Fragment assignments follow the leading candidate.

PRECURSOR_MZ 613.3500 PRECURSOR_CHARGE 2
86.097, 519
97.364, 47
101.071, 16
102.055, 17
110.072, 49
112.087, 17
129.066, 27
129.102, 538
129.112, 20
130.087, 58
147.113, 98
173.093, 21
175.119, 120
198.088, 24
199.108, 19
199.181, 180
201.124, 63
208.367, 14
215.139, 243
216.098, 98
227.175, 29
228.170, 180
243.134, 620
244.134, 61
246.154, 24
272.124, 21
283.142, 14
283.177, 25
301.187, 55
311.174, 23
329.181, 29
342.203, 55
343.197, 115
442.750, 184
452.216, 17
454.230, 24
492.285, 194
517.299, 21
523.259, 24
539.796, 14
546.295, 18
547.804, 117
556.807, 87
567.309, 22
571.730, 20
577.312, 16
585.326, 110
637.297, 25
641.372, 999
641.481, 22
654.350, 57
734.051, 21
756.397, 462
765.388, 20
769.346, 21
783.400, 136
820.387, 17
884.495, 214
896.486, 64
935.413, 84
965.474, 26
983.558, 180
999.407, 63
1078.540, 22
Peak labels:
- 175.119: y1
- 246.154: y2
- 641.372: y6
- 756.397: y7
- 884.495: y8
- 442.750: y8^2
- 983.558: y9
- 492.285: y9^2
- 556.807: y10^2
- 243.134: b2
- 342.203: b3
- 585.326: b5
- 547.804: y10-H2O^2
- 567.309: b5-H2O
- 215.139: a2
- 228.170: internal VK
- 283.142: internal PNA
- 343.197: internal VKD
- 86.097: L/I immonium
- 102.055: E immonium
- 112.087: R-NH3 immonium
- 129.112: R immonium
Match: IEVKDPNAIAR [confident]
Calculated mass: 1224.6826 Da; Explained intensity: 67%; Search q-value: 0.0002; Source protein: Phenylacetate-coenzyme A ligase (Pden_4801, A1BBG8)

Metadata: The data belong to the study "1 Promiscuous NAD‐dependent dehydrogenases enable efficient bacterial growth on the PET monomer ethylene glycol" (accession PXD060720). The sample was prepared from Paracoccus denitrificans SD1. Recorded for this sample: material: cells. Cleavage enzyme: trypsin. Mass spectrometer: Orbitrap Exploris 480. Fragmentation method: HCD.